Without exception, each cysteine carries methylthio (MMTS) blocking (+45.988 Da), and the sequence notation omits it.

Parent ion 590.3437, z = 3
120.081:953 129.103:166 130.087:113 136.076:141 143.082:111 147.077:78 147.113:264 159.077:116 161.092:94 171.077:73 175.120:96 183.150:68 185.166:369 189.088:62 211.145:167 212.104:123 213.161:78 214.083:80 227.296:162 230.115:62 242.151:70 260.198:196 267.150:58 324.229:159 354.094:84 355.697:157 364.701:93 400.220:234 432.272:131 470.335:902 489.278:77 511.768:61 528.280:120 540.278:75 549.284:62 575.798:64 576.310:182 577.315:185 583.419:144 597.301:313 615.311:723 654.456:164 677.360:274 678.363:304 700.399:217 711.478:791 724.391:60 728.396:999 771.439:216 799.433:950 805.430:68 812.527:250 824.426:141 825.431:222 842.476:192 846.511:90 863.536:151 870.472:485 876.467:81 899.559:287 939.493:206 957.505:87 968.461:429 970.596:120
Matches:
  REIESLAASTGALPLLK - 99%
Monoisotopic mass: 1768.0094 Da; Precursor mass error: -0.1 ppm; Matched intensity: 67%; Backbone bonds with an ion: 12 of 16; Neutral mass: 1768.009 Da; Order not fixed by the main ion series: R1-E4, P14-L15
Identified fragments:
120.081 953 n/a
129.103 166 y1-H2O
130.087 113 y1-NH3
136.076 141 n/a
143.082 111 int(AA)
147.077 78 n/a
147.113 264 y1
159.077 116 int(AS)
161.092 94 int(ST-CO)
171.077 73 int(ST-H2O)
175.120 96 n/a
183.150 68 int(LP-CO)
185.166 369 n/a
189.088 62 int(ST)
211.145 167 int(LP)
212.104 123 int(AAS-H2O)
213.161 78 n/a
214.083 80 n/a
227.296 162 n/a
230.115 62 int(AAS)
242.151 70 int(GAL)
260.198 196 y2
267.150 58 n/a
324.229 159 int(LPL)
354.094 84 n/a
355.697 157 b6-H2O²⁺
364.701 93 b6²⁺
400.220 234 b7²⁺
432.272 131 n/a
470.335 902 y4
489.278 77 n/a
511.768 61 n/a
528.280 120 b4
540.278 75 n/a
549.284 62 b11-H2O²⁺
575.798 64 n/a
576.310 182 n/a
577.315 185 n/a
583.419 144 y5
597.301 313 b5-H2O
615.311 723 b5
654.456 164 y6
677.360 274 n/a
678.363 304 n/a
700.399 217 a6
711.478 791 y7
724.391 60 n/a
728.396 999 b6
771.439 216 a7
799.433 950 b7
805.430 68 n/a
812.527 250 y8
824.426 141 n/a
825.431 222 n/a
842.476 192 a8
846.511 90 n/a
863.536 151 n/a
870.472 485 b8
876.467 81 n/a
899.559 287 y9
939.493 206 b9-H2O
957.505 87 b9
968.461 429 n/a
970.596 120 y10

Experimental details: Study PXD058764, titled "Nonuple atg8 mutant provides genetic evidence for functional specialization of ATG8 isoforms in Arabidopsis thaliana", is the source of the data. Organism: Arabidopsis thaliana. Experimental condition: strain: Col-0; material: seedlings, 7-day-old; extract: streptavidin pull-down of biotinylated proteins, on-bead trypsin digest. The peptides result from digestion with trypsin. Instrument: Orbitrap Exploris 480; fragmentation: HCD.